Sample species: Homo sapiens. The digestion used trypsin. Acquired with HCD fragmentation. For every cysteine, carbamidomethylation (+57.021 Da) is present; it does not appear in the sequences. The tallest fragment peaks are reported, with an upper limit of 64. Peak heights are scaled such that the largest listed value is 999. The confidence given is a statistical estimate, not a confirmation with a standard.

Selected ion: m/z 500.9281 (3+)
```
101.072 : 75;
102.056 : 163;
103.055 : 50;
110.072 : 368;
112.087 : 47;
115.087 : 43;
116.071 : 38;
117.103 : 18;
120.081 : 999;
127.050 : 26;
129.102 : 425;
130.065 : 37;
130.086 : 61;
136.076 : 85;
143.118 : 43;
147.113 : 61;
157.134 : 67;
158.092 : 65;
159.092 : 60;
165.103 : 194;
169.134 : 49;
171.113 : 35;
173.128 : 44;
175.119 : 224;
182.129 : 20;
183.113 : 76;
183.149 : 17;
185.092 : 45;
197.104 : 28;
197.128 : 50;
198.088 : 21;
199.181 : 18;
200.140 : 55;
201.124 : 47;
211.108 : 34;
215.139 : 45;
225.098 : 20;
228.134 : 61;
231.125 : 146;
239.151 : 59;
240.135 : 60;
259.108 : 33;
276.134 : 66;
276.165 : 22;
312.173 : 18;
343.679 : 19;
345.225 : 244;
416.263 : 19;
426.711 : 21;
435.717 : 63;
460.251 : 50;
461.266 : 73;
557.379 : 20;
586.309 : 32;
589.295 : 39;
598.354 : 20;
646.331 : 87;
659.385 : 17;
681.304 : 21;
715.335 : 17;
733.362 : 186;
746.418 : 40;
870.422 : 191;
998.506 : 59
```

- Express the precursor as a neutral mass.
  1499.762 Da, calculated as (m/z − 1.00728) × 3.

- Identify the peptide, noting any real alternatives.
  {"FQVQKHSWDGLR": "confident, 99%"}

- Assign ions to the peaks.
  120.081 is imm. F | 110.072 is imm. H | 345.225 is y3 | 175.119 is y1 | 870.422 is y7 | 733.362 is y6 | 646.331 is y5 | 101.072 is imm. Q | 276.134 is b2 | 158.092 is y1-NH3 | 435.717 is y7++ | 228.134 is internal QV | 159.092 is imm. W | 200.140 is internal QV-CO | 460.251 is y4 | 112.087 is imm. R-NH3 | 143.118 is internal GL-CO | 171.113 is internal GL | 259.108 is b2-NH3 | 197.104 is internal HS-CO | 426.711 is y7-H2O++ | 225.098 is internal HS

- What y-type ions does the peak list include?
  y1, y3, y4, y5, y6 and y7.

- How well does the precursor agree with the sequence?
  With a calculated m/z of 500.9284, the error comes to -0.6 ppm.

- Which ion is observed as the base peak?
  That's imm. F at m/z 120.081, in other words the immonium ion of phenylalanine.

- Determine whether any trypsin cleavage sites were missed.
  Missed sites: 1, after K5.